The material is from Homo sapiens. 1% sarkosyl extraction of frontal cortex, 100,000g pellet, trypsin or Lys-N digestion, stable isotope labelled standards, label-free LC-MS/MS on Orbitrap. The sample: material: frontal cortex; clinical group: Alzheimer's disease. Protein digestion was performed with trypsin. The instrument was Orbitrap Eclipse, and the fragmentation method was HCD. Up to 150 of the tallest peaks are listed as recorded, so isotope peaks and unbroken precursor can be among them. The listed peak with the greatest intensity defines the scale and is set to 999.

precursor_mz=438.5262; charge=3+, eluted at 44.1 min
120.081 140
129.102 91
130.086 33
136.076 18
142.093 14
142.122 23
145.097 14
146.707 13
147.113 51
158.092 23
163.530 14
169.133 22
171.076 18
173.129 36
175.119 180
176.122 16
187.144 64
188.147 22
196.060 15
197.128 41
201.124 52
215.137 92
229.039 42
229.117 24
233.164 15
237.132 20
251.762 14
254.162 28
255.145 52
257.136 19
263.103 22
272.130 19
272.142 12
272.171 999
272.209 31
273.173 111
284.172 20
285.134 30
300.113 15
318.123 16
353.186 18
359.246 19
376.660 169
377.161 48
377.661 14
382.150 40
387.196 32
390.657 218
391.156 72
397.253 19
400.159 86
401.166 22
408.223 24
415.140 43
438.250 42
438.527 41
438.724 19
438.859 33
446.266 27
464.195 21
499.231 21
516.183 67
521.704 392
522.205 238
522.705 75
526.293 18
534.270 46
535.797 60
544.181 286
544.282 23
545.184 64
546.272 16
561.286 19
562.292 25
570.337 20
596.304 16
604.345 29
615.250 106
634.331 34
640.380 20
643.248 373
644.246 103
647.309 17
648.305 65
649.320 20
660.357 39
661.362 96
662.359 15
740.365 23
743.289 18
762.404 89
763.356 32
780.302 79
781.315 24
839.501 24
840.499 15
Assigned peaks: 175.12 y1 +R, 272.17 y2 +P, 387.20 y3 +D, 534.27 y4 +F, 300.11 b2 +C[Pyro-carbamidomethyl]R, 415.14 b3 +D, 544.18 b4 +E, 643.25 b5 +V, 780.30 b6 +H, 390.66 b6++, 464.20 b7++ +F, 521.70 b8++ +D, 158.09 y1-NH3, 254.16 y2-H2O, 255.15 y2-NH3, 382.15 b6-NH3++, 516.18 a4, 615.25 a5, 438.53 parent+++, 201.12 int(EV-CO), 229.12 int(EV), 237.13 int(VH), 263.10 int(FD), 285.13 int(HF), 400.16 int(HFD), 499.23 int(VHFD), 120.08 Imm-F, 176.12 y1 isotope, 273.17 y2 isotope, 391.16 b6++ isotope, 401.17 int(HFD) isotope, 438.86 parent+++ isotope, 522.21 b8++ isotope, 522.71 b8++ 2nd isotope, 545.18 b4 isotope, 644.25 b5 isotope
Sequences that fit:
* C[Pyro-carbamidomethyl]RDEVHFDPR (prob. 75%)
Measured neutral mass: 1312.557 Da